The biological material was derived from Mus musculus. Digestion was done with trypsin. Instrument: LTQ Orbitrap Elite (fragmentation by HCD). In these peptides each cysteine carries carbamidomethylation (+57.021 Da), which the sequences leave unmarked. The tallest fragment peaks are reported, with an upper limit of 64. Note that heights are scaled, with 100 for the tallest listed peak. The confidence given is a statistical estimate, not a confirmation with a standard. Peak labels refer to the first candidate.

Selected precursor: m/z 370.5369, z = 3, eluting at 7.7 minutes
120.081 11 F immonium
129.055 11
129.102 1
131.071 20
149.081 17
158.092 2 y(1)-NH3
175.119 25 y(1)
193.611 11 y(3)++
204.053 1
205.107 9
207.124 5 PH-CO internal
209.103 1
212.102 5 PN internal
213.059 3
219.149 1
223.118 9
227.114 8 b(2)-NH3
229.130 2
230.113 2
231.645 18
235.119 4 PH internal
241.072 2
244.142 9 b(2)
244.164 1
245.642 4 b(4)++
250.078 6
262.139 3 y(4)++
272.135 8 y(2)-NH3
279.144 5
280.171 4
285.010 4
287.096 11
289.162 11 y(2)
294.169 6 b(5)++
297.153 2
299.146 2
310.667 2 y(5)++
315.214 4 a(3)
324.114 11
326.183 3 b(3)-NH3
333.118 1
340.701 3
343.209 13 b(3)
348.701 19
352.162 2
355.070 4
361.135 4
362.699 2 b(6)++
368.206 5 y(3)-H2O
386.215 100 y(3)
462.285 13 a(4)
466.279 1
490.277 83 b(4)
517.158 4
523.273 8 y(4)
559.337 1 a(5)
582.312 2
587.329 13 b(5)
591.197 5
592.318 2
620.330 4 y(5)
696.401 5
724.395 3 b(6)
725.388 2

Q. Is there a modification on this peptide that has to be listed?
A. None to report.

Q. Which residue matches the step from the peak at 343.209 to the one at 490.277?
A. For a gap of 147.068, the match is phenylalanine (F), with residue mass 147.068.

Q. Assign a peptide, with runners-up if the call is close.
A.
1. SRVFPHPNR (99%)

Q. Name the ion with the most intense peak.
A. Ion y(3) is the peak at m/z 386.215: the last 3 residues (PNR), charge 1+.

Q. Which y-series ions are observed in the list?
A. y1, y2, y3, y4 and y5.

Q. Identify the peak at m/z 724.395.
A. It is b(6) at m/z 724.395: the first 6 residues (SRVFPH), charge 1+.